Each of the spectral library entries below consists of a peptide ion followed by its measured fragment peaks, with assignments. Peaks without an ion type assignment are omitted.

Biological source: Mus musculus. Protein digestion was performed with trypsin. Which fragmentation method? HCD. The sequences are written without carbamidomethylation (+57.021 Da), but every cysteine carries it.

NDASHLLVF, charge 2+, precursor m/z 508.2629
> 110.072, 34% [imm H]
> 120.081, 100% [imm F]
> 166.086, 74% [y1]
> 230.077, 11% [b2]
> 265.155, 12% [y2]
> 409.218, 8% [int. ASHL]
> 525.205, 17% [b5]
> 610.294, 12% [a6]
> 621.262, 11% [b6-NH3]
> 638.288, 35% [b6]
> 723.375, 11% [a7]
> 734.342, 8% [b7-NH3]
> 751.372, 22% [b7]
Estimated confidence: 0.99

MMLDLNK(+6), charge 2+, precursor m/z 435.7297
> 104.053, 100% [imm M]
> 135.123, 75% [y1-H2O]
> 136.107, 14% [y1-NH3]
> 153.133, 23% [y1]
> 235.093, 79% [a2]
> 250.149, 20% [y2-NH3]
> 263.088, 22% [b2]
> 267.176, 59% [y2]
> 360.158, 30% [int. MLD]
> 380.260, 43% [y3]
> 495.287, 34% [y4]
> 608.371, 79% [y5]
> 739.411, 41% [y6]
Estimated confidence: 0.99

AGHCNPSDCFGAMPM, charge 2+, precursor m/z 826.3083
> 104.053, 5% [imm M]
> 110.072, 2% [imm H]
> 120.081, 8% [imm F]
> 133.043, 4% [imm C(cam)]
> 150.058, 2% [y1]
> 247.111, 100% [y2]
> 266.125, 2% [b3]
> 378.151, 6% [y3]
> 426.155, 2% [b4]
> 540.198, 7% [b5]
> 602.218, 6% [b11(2+)]
> 637.737, 3% [b12(2+)]
> 839.310, 4% [b8]
> 999.338, 3% [b9]
> 1146.409, 2% [b10]
> 1203.429, 3% [b11]
> 1246.476, 2% [a12]
> 1274.467, 11% [b12]
> 1405.506, 7% [b13]
Estimated confidence: 0.99

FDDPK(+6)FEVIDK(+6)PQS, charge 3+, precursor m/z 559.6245
> 102.055, 7% [imm E]
> 120.081, 100% [imm F]
> 185.165, 17% [int. VI-CO]
> 213.160, 5% [int. VI]
> 226.118, 14% [int. PQ]
> 232.175, 19% [int. PK(+6)]
> 235.107, 12% [a2]
> 250.149, 5% [int. DK(+6)]
> 263.102, 13% [b2]
> 314.135, 5% [y3-NH3]
> 331.161, 37% [y3]
> 376.186, 6% [int. FEV]
> 378.130, 5% [b3]
> 379.244, 6% [int. PK(+6)F]
> 465.276, 6% [y4]
> 508.283, 8% [int. PK(+6)FE]
> 580.303, 18% [y5]
> 607.356, 7% [int. PK(+6)FEV]
> 693.385, 14% [y6]
> 885.408, 6% [b7]
Estimated confidence: 0.99

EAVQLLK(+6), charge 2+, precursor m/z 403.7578
> 135.122, 61% [y1-H2O]
> 136.106, 50% [y1-NH3]
> 153.133, 100% [y1]
> 266.217, 53% [y2]
> 282.145, 31% [b3-H2O]
> 379.301, 46% [y3]
> 410.203, 22% [b4-H2O]
> 490.332, 53% [y4-NH3]
> 507.360, 39% [y4]
> 606.428, 26% [y5]
Estimated confidence: 0.99